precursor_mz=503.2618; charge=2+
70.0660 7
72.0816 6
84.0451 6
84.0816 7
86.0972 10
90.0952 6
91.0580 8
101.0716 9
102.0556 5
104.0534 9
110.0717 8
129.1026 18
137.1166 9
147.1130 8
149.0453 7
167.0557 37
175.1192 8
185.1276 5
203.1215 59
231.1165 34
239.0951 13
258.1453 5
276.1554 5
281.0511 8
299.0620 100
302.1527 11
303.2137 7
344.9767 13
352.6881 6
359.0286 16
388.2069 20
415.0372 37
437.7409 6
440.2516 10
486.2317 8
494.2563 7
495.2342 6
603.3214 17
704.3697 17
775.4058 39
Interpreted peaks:
72.08,V immonium
84.08,K-NH3 immonium
104.05,M immonium
129.10,y1-H2O+
147.11,y1+
203.12,a2+
231.12,b2+
302.15,b3+
303.21,y2+
352.69,y7++
388.21,y8++
437.74,y9++
494.26,prec-H2O++
603.32,y6+
704.37,y7+
775.41,y8+
Assignment: MVATGGADRK
Est. probability: 99%
Modified residues: none; Theoretical neutral mass: 1004.5073 Da; Matched intensity: 44%; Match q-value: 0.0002; Order not fixed by the main ion series: G5-D8

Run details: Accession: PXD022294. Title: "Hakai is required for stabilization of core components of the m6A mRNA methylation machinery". organism=Drosophila melanogaster. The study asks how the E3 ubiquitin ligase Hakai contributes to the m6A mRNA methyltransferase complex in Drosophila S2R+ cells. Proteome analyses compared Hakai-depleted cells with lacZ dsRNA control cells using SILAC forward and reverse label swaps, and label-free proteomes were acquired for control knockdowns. Experimental condition: strain: S2R+; material: cells; silac mix: Hakai knockdown (heavy) vs lacZ control knockdown (light), forward. Proteins were cut into peptides with trypsin. These are HCD spectra acquired on Q Exactive Plus.